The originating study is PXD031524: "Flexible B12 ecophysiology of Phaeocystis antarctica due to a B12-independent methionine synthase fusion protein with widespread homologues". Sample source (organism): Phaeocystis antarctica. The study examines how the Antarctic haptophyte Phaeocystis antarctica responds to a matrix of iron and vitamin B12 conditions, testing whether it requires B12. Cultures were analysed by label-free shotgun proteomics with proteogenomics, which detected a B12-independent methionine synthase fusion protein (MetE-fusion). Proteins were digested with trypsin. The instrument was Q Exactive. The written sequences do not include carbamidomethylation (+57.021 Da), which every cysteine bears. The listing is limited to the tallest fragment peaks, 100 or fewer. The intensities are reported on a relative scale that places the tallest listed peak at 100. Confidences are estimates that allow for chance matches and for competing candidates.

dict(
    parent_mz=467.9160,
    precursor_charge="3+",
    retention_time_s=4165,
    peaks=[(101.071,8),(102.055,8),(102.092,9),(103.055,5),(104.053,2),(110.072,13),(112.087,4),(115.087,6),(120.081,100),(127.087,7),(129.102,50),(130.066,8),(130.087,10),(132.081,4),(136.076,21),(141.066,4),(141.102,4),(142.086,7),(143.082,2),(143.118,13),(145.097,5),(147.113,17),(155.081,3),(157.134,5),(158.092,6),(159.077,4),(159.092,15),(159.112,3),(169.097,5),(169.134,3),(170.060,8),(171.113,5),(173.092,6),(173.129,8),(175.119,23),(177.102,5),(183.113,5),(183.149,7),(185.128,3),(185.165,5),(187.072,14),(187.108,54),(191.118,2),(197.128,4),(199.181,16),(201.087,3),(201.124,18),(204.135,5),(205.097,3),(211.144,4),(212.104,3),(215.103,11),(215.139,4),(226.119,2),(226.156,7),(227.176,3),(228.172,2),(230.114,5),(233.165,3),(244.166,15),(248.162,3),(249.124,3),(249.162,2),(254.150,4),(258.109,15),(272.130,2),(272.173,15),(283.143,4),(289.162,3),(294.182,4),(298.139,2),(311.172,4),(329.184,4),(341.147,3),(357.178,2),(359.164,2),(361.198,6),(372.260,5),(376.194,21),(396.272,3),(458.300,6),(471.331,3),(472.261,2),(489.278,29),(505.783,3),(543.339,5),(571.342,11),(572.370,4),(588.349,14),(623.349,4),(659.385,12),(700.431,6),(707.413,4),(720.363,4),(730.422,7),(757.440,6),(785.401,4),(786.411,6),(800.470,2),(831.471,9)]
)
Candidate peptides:
1. DVGEAVTAAVLSNR: 0.99
Mods: none | Mass error: +0.2 ppm | Intensity explained: 26% | Cleavages seen: 9 of 13 | Neutral mass: 1400.726 Da | Order not fixed by the main ion series: D1-V2, G3-V6
Fragment matches:
m/z 102.055: imm(E)
m/z 112.087: imm(R-NH3)
m/z 158.092: y(1)-NH3
m/z 175.119: y(1)
m/z 187.108: a(2)
m/z 215.103: b(2)
m/z 258.109: internal GEA
m/z 289.162: y(2)
m/z 357.178: internal VGEA
m/z 376.194: y(3)
m/z 489.278: y(4)
m/z 588.349: y(5)
m/z 659.385: y(6)
m/z 730.422: y(7)
m/z 831.471: y(8)